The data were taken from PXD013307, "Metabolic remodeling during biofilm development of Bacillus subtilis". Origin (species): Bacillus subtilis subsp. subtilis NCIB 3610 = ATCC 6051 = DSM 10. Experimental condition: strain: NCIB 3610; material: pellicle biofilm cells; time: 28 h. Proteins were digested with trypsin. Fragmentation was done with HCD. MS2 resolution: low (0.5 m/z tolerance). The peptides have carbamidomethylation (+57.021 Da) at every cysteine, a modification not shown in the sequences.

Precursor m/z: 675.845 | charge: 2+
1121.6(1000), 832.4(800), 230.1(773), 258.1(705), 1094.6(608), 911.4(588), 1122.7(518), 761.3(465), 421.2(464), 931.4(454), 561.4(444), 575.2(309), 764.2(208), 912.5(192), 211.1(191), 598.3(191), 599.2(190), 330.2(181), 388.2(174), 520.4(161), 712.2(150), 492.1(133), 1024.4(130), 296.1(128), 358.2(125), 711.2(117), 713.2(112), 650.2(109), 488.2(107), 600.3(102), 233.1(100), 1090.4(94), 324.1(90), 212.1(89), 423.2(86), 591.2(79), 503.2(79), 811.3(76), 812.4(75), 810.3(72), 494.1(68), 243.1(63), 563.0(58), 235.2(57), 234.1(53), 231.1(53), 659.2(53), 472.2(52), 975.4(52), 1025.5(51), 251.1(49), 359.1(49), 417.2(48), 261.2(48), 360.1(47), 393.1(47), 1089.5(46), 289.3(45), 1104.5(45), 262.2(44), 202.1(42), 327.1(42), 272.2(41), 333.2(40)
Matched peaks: y3 = 388.2; y4 = 503.2; y5 = 650.2; y6 = 764.2; y7 = 911.4; y8 = 1024.4; y9 = 1121.6; y9(2+) = 561.4; b2 = 230.1; b3 = 327.1; y9-NH3 = 1104.5; b4-NH3 = 423.2; a2 = 202.1; y7 iso1 = 912.5; y8 iso1 = 1025.5; y9 iso1 = 1122.7
Likeliest peptide: TQPIFNFDNVR
Chance of being right: 0.99
Monoisotopic mass: 1349.6728 Da | Share of listed intensity explained: 38% | Bonds covered: 7 of 10 | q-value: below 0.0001 | From protein: Alpha-acetolactate decarboxylase (alsD, Q04777) | Position in protein: 160-170 | Organism: Bacillus subtilis | Residues the ladder does not order: T1-Q2, N9-R11